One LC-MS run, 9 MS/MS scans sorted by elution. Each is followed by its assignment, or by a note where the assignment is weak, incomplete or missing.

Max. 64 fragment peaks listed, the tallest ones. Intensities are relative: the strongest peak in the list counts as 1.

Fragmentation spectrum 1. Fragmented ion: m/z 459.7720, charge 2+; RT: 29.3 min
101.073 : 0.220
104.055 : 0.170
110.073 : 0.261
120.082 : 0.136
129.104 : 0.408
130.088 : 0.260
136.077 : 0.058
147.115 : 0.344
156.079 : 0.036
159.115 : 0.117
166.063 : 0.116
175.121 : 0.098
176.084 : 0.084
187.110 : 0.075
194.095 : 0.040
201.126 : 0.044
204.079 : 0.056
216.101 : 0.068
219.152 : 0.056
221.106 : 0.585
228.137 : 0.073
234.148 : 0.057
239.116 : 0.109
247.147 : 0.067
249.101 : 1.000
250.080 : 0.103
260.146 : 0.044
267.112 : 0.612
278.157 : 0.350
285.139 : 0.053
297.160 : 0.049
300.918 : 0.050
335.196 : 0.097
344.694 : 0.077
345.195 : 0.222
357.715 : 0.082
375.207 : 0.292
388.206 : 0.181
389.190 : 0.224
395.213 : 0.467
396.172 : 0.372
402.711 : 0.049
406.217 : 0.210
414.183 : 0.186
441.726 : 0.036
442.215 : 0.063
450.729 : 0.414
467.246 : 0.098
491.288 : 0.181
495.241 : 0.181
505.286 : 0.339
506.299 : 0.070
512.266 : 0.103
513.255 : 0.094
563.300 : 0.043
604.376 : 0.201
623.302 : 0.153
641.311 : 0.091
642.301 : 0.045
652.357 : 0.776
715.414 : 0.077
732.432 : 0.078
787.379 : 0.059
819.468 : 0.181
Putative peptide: VSQLGVTSK
Certainty: very likely, 90%
Mass error: +12.2 ppm | Precursor neutral mass: 917.529 Da | Residues whose order the peaks leave open: G5-V6
Assigned peaks:
y1 147.12
y2 234.15
y3 335.20
y5 491.29
y6 604.38
y7 732.43
y8 819.47
b2 187.11
y1-H2O 129.10
y1-NH3 130.09
y7-NH3 715.41
y7-H2O++ 357.72
b3-H2O 297.16
a2 159.12
immonium Q 101.07

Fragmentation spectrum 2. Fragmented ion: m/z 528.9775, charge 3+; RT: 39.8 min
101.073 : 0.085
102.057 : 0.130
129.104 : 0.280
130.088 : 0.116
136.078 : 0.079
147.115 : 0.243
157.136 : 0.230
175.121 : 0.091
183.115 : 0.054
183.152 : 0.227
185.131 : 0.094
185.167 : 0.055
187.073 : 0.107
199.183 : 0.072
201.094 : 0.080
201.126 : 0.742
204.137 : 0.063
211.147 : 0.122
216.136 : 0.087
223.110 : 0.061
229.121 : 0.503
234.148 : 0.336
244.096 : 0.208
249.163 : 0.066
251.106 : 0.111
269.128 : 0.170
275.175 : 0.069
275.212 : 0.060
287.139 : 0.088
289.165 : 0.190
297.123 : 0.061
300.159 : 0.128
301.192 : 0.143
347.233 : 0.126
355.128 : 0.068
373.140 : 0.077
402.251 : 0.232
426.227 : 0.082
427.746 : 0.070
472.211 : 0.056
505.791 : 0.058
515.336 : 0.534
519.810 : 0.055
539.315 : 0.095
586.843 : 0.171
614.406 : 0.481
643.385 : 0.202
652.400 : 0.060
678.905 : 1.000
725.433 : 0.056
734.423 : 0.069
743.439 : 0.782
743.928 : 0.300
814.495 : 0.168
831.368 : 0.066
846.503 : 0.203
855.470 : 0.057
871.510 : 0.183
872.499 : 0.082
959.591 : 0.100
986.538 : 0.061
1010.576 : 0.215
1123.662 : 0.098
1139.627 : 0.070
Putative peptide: VEAITRPTQIEISK
Certainty: very likely, 90%
Mass error: +14.1 ppm | Precursor neutral mass: 1583.911 Da | Residues whose order the peaks leave open: V1-E2, T5-E11
Assigned peaks:
y1 147.12
y2 234.15
y3 347.23
y10++ 586.84
y11++ 643.39
y12++ 678.91
b2 229.12
b3 300.16
y1-H2O 129.10
y1-NH3 130.09
y2-H2O 216.14
y13-H2O++ 734.42
a2 201.13
immonium Q 101.07
immonium E 102.06

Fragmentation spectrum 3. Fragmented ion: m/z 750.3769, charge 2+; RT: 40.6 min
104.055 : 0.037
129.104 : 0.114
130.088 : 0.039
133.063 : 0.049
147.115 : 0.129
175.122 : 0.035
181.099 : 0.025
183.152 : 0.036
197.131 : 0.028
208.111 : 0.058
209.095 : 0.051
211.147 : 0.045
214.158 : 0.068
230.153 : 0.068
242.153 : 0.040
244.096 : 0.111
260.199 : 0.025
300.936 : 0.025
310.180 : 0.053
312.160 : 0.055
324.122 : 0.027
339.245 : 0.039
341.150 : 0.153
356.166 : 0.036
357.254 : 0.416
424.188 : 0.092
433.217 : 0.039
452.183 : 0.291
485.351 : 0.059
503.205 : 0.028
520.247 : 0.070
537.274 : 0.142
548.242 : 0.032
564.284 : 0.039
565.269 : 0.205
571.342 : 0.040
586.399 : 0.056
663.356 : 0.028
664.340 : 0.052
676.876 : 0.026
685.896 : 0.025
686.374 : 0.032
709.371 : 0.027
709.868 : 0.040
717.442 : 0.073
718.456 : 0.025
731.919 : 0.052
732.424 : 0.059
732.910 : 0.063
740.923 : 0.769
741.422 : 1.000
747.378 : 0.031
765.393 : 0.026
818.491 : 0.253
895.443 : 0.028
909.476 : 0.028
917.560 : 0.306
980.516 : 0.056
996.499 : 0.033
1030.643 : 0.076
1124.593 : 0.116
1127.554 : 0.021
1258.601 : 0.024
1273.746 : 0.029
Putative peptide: QLMM(ox)AEQQTLYK
Certainty: very likely, 90%
Mass error: +15.5 ppm | Precursor neutral mass: 1498.739 Da | Residues whose order the peaks leave open: Q1-L2, E6-L10
Assigned peaks:
y1 147.12
y2 310.18
y7 909.48
y8 980.52
y9 1127.55
y9++ 564.28
y10 1258.60
b2 242.15
y1-H2O 129.10
y1-NH3 130.09
b3-NH3 356.17
b4-NH3 503.21
a2 214.16
immonium M 104.06
Another precursor seems to contribute: QPDQIVTMTKPLK [z=2] - y2 260.20, b3 341.15, y3 357.25, y4 485.35, y5 586.40, y6 717.44, y7 818.49, y8 917.56, y9 1030.64

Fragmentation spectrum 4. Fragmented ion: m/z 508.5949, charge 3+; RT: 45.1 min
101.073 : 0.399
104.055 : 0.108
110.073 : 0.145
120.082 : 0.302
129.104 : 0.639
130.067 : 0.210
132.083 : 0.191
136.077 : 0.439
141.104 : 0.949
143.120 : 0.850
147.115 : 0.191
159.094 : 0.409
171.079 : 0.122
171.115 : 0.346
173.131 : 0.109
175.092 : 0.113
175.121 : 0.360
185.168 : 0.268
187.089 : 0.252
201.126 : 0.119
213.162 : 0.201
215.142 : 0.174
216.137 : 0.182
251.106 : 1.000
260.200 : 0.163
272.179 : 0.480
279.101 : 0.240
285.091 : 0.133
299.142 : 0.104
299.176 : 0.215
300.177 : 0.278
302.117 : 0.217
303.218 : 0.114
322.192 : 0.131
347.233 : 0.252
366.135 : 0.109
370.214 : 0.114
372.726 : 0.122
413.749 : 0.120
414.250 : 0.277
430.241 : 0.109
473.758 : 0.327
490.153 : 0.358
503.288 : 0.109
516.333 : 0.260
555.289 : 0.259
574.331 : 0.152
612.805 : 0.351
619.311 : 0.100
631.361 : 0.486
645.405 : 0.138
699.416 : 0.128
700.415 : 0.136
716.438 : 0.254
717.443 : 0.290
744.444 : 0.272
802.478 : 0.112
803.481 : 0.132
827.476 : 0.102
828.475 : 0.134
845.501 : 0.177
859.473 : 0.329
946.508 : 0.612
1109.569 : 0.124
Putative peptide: LWDIEM(ox)MSIELK
Certainty: toss-up, 45%
Not ruled out: LWDIEMM(ox)SIELK [toss-up, 45%]
The site of the modification is ambiguous.
Precursor neutral mass: 1522.763 Da
Assigned peaks under the best match:
y1 147.12
y2 260.20
y9 1109.57
y9++ 555.29
y10++ 612.81
b2 300.18
y1-H2O 129.10
a2 272.18
immonium M 104.06
immonium W 159.09
Another precursor seems to contribute: GLQAANISKL [z=2] - b2 171.12, b3 299.18, y3 347.23, b4 370.21, y6 645.41, y7 716.44

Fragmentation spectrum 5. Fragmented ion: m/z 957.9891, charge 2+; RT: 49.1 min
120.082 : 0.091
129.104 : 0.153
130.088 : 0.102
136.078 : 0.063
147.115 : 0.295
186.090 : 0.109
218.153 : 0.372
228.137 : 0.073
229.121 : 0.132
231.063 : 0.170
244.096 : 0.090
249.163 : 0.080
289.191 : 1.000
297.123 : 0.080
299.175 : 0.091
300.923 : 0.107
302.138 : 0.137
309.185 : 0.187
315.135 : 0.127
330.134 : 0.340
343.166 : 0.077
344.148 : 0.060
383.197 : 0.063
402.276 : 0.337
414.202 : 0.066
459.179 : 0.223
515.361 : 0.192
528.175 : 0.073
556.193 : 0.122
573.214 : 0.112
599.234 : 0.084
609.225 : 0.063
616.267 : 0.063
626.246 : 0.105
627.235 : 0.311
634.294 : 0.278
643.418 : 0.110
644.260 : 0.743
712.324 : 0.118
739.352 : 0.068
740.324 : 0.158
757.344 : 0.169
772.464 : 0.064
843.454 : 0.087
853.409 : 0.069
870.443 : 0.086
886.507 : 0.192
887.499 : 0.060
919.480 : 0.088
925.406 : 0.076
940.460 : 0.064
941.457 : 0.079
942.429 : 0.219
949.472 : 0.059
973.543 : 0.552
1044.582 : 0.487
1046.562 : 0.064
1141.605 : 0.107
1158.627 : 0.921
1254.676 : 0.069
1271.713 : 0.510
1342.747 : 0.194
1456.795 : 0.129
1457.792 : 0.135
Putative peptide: DDVENALNASNEQLIAAK
Certainty: near certain, 99%
Mass error: +16.0 ppm | Precursor neutral mass: 1913.964 Da | Residues whose order the peaks leave open: none
Assigned peaks:
y1 147.12
y2 218.15
y3 289.19
y4 402.28
y5 515.36
y6 643.42
y7 772.46
y8 886.51
y9 973.54
y10 1044.58
y11 1158.63
y12 1271.71
y13 1342.75
y14 1456.80
b2 231.06
b3 330.13
b4 459.18
b6 644.26
b7 757.34
b9 942.43
y1-H2O 129.10
y1-NH3 130.09
y11-NH3 1141.61
y12-NH3 1254.68
b5-NH3 556.19
b6-H2O 626.25
b6-NH3 627.24
b7-NH3 740.32
b9-NH3 925.41
a3 302.14
a6 616.27
prec-NH3++ 949.47
internal-NA 186.09
internal-LN 228.14
internal-VE 229.12
internal-EN 244.10
internal-ENA-H2O 297.12
internal-NAL 299.18
internal-ENA 315.14
internal-VEN 343.17
internal-DVE 344.15
internal-VENA 414.20
y14 isotope 1457.79

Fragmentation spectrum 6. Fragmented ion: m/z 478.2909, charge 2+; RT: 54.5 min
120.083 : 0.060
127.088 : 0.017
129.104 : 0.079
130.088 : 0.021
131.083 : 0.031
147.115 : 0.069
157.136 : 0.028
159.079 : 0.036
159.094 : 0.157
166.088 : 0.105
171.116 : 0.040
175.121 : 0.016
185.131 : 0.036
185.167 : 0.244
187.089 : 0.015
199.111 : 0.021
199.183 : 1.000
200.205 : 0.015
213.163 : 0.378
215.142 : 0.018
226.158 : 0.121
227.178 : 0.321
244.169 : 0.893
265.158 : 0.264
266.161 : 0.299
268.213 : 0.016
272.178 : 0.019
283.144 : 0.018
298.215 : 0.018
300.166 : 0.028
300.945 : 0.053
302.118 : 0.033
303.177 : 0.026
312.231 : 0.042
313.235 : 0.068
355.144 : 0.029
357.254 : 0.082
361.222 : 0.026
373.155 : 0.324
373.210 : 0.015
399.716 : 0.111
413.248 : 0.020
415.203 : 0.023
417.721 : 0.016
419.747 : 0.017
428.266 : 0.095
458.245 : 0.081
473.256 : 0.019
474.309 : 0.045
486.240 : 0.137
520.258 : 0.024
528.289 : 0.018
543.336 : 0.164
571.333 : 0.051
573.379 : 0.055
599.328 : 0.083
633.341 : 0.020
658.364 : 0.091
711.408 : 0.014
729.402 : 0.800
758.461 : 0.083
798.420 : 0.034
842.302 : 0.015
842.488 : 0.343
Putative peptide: ILADWLPK
Certainty: near certain, 99%
Mass error: +14.0 ppm | Precursor neutral mass: 954.567 Da | Residues whose order the peaks leave open: none
Assigned peaks:
y1 147.12
y2 244.17
y3 357.25
y4 543.34
y5 658.36
y6 729.40
y7 842.49
b2 227.18
b3 298.22
b4 413.25
b5 599.33
y1-H2O 129.10
y1-NH3 130.09
y2-H2O 226.16
a2 199.18
a5 571.33
internal-LA-CO 157.14
internal-LA 185.13
internal-DW 302.12
internal-ADW 373.16
internal-DWL 415.20
internal-LADW 486.24
immonium W 159.09

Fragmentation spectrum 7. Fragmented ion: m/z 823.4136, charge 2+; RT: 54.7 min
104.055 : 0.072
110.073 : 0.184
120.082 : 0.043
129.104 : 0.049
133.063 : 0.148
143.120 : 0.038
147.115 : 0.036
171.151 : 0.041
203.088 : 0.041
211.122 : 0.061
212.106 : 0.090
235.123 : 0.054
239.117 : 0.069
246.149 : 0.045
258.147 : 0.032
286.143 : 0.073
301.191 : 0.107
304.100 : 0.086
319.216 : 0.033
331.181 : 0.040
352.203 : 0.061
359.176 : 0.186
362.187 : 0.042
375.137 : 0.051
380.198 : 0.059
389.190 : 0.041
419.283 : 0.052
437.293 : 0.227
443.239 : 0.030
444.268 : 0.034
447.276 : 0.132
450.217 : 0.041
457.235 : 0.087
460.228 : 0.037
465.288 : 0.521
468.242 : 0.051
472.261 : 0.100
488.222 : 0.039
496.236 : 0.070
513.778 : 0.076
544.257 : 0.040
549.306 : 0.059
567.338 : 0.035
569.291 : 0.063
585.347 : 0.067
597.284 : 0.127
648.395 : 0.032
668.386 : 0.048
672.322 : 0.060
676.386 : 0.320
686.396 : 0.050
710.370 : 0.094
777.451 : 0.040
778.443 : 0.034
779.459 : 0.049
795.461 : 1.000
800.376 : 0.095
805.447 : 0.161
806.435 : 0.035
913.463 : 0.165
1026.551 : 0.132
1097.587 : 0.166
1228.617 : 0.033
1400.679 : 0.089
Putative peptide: TSAHFQQLLAMDGIN
Certainty: near certain, 99%
Mass error: +11.9 ppm | Precursor neutral mass: 1644.813 Da | Residues whose order the peaks leave open: T1-F5, D12-G13
Assigned peaks:
y1 133.06
y2 246.15
b5 544.26
b6 672.32
b7 800.38
b8 913.46
b8++ 457.24
b9 1026.55
b9++ 513.78
b10 1097.59
b11 1228.62
b13 1400.68
y3-NH3 286.14
internal-MDG 304.10
internal-AMDG 375.14
immonium M 104.06
immonium H 110.07
immonium F 120.08

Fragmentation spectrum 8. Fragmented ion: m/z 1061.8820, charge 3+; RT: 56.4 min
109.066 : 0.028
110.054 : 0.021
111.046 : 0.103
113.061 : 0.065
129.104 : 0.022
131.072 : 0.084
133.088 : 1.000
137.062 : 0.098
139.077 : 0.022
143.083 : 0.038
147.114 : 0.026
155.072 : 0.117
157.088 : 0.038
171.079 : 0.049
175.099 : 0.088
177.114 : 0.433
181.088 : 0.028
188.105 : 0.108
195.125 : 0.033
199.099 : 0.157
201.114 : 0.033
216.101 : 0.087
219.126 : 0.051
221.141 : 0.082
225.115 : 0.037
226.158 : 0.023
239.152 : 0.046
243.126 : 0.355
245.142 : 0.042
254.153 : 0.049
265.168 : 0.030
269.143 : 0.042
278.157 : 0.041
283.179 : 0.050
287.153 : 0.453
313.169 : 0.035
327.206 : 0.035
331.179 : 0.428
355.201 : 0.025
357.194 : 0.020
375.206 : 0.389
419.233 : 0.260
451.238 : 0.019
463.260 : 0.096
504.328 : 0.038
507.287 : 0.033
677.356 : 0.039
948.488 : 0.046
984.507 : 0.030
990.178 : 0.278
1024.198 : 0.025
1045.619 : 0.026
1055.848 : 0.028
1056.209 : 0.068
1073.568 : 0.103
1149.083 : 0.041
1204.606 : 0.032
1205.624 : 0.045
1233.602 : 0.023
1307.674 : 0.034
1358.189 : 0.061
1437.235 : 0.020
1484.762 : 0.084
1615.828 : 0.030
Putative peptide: NTPGVTGFLGSHGAGSKPNSLMPEEVDLLMK
Certainty: very likely, 90%
Mass error: +15.7 ppm | Precursor neutral mass: 3182.624 Da | Residues whose order the peaks leave open: N1-T2, P3-V5, G7-F8, G10-K17, P18-L21, P23-E25, V26-D27
Assigned peaks:
y1 147.11
y2 278.16
y4 504.33
y9 1073.57
y10 1204.61
y14 1615.83
y22++ 1149.08
y23++ 1205.62
y25++ 1307.67
y26++ 1358.19
y29++ 1484.76
y29+++ 990.18
b2 216.10
b25++ 1233.60
y1-H2O 129.10
b5-H2O 451.24
a2 188.11
prec-NH3+++ 1056.21

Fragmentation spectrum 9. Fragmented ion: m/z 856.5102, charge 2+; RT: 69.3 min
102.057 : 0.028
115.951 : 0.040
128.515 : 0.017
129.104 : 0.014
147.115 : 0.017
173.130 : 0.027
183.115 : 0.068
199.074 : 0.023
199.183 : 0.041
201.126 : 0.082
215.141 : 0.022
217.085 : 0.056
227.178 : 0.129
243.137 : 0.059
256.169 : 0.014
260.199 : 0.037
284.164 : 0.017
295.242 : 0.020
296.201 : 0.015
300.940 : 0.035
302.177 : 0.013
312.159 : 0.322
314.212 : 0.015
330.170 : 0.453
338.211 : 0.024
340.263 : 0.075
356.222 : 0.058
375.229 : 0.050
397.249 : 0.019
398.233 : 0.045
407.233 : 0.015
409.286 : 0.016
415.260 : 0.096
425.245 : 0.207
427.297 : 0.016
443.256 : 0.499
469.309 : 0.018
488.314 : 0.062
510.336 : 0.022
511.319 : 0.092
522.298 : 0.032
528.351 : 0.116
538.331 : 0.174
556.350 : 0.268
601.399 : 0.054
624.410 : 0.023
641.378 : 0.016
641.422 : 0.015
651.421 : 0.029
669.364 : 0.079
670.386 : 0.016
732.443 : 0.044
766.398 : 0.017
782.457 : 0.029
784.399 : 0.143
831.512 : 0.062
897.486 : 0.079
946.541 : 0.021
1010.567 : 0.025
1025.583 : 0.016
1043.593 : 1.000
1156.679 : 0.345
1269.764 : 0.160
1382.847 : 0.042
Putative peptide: ISELLLPDVMLLDLK
Certainty: near certain, 99%
Mass error: +12.7 ppm | Precursor neutral mass: 1711.006 Da | Residues whose order the peaks leave open: I1-S2
Assigned peaks:
y1 147.12
y2 260.20
y3 375.23
y4 488.31
y5 601.40
y6 732.44
y7 831.51
y8 946.54
y9 1043.59
y9++ 522.30
y10 1156.68
y11 1269.76
y12 1382.85
b2 201.13
b3 330.17
b4 443.26
y1-H2O 129.10
y9-H2O 1025.58
b2-H2O 183.12
b3-H2O 312.16
b4-H2O 425.25
b5-H2O 538.33
b6-H2O 651.42
a2 173.13
a3 302.18
a4 415.26
internal-SE-H2O 199.07
internal-LL-CO 199.18
internal-EL-CO 215.14
internal-SE 217.09
internal-LL 227.18
internal-EL 243.14
internal-ELL-H2O 338.21
internal-LLL 340.26
internal-ELL 356.22
internal-ELLL 469.31
immonium E 102.06

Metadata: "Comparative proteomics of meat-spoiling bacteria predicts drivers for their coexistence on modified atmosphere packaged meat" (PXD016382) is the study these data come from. The proteins had been digested by trypsin. The instrument was Q Exactive HF-X, and the fragmentation method was HCD.